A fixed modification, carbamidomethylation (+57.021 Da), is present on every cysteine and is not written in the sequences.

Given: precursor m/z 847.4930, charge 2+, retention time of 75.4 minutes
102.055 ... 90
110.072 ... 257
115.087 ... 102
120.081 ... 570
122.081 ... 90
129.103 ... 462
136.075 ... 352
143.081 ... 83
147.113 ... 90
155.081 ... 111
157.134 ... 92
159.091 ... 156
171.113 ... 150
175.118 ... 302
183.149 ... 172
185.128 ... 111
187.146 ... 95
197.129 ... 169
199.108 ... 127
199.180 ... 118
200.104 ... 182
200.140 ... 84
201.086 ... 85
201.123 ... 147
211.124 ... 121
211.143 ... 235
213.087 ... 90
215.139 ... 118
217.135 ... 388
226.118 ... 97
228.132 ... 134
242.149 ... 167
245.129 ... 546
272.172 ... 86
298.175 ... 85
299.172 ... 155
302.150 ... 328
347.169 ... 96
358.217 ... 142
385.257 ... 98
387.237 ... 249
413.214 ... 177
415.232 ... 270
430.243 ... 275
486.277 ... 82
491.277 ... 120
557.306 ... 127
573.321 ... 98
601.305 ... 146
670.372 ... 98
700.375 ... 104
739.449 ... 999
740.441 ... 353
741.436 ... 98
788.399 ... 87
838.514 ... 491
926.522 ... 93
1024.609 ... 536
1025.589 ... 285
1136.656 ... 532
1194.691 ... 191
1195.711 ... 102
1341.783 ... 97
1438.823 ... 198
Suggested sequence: AALPFGLWVPVLPGTR, probability 99%
Elemental formula: C83H128N20O18 | Theoretical neutral mass: 1692.9715 Da | Protein's organism: Mycobacterium tuberculosis | Order not shown by the fragments: P10-L12, P13-T15
Fragment ions: y1+ at 175.118, y4+ at 430.243, y7+ at 739.449, y8+ at 838.514, y9+ at 1024.609, y11+ at 1194.691, y12+ at 1341.783, y13+ at 1438.823, b2+ at 143.081, b6+ at 557.306, y4-NH3+ at 413.214, a2+ at 115.087, internal-PFG at 302.150, internal-LPFG at 415.232, Imm-F at 120.081, Imm-W at 159.091

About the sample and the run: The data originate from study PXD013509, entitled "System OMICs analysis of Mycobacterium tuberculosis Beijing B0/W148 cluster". Biological source: Mycobacterium tuberculosis. Sample conditions: material: cells; medium: Middlebrook 7H9 with OADC; extract: whole-cell lysate, in-gel trypsin digest. The digestion used trypsin. Measured on Q Exactive.